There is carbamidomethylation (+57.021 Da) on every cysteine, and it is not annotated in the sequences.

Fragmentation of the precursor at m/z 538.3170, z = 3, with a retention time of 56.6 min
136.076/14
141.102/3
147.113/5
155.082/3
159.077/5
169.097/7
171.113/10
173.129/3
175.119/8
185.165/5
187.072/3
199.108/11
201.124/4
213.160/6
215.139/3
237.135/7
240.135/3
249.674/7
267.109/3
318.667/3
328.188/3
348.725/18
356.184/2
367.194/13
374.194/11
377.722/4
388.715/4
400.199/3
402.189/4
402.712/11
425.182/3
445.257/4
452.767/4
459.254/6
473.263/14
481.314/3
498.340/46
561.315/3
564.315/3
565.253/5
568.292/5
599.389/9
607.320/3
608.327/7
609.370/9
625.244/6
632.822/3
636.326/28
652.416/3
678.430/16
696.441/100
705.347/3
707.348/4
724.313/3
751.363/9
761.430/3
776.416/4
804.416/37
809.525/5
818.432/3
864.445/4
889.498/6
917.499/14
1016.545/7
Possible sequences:
1) VHHVYPALPTPLLR | firm, 99%
PTMs: none
Elemental formula: C77H121N21O17
Theoretical neutral mass: 1611.9249 Da
Precursor error: +2.6 ppm
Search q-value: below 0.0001
Measured neutral mass: 1611.929 Da
Residues the ladder does not order: V1-H2, P11-L13
Assignments: 136.076: immonium Y; 141.102: internal-PA-CO; 169.097: internal-PA; 171.113: internal-PT-CO; 175.119: y1; 199.108: internal-PT; 237.135: b2; 249.674: y4²⁺; 318.667: b5²⁺; 348.725: y6²⁺; 356.184: b3-H2O; 367.194: b6²⁺; 374.194: b3; 400.199: internal-HVY; 402.712: b7²⁺; 459.254: b8²⁺; 473.263: b4; 481.314: y4-NH3; 498.340: y4; 599.389: y5; 608.327: a5; 636.326: b5; 678.430: y6-H2O; 696.441: y6; 776.416: a7; 804.416: b7; 809.525: y7; 917.499: b8

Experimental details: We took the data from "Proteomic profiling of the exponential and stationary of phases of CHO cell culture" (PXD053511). Origin (species): Cricetulus griseus. The sample: strain: CHO-K1GS (non-antibody producing); material: cell pellet; medium: CD FortiCHO with 4 mM L-glutamine; treatment: cycloheximide before harvest; dose: 100 µg/ml for 5 min; time: 96 h (exponential phase). The proteins had been digested by trypsin. The mass spectrometer used was Orbitrap Eclipse, with HCD as the fragmentation method.